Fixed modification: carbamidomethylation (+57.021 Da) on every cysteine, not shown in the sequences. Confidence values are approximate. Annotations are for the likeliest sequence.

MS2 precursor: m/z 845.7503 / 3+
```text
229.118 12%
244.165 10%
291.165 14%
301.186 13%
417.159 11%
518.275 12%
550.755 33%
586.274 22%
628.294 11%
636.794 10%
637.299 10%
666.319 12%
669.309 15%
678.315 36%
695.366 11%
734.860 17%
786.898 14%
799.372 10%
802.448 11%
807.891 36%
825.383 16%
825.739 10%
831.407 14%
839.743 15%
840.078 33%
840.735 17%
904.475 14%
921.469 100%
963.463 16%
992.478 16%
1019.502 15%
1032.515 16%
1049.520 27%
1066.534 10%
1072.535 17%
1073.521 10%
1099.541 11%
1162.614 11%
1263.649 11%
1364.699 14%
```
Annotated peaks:
  291.165 y3 +GSK
  695.366 y7
  921.469 y9 +PE
  1049.520 y10 +Q
  1162.614 y11 +I
  1263.649 y12 +T
  1364.699 y13 +T
  786.898 y15^2+ +HA
  550.755 b9^2+
  586.274 b10^2+ +A
  636.794 b11^2+ +T
  807.891 b14^2+ +TIQ
  1073.521 b19^2+
  1032.515 y10-17
  628.294 b11-17^2+
  678.315 b12-18^2+
  734.860 b13-18^2+
  799.372 b14-17^2+
  839.743 p-18^3+
  840.078 p-17^3+
  637.299 b11^2+ isotope
Top hit: (carb)-DVFHNHGIHATTIQPEFASVGSK
P(correct): 90%
PTMs: carbamylation on the N-terminus; Explained intensity: 65%; Protein: Proton-coupled zinc antiporter SLC30A1 (SLC30A1, Q9Y6M5); Residues: 405-427; Neutral mass: 2534.229 Da

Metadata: The sample originates from Homo sapiens. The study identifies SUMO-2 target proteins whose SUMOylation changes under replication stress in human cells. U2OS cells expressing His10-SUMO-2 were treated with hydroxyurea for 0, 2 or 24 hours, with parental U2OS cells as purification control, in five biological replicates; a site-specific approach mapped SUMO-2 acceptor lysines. The enzyme used for digestion was trypsin. Fragmentation by HCD.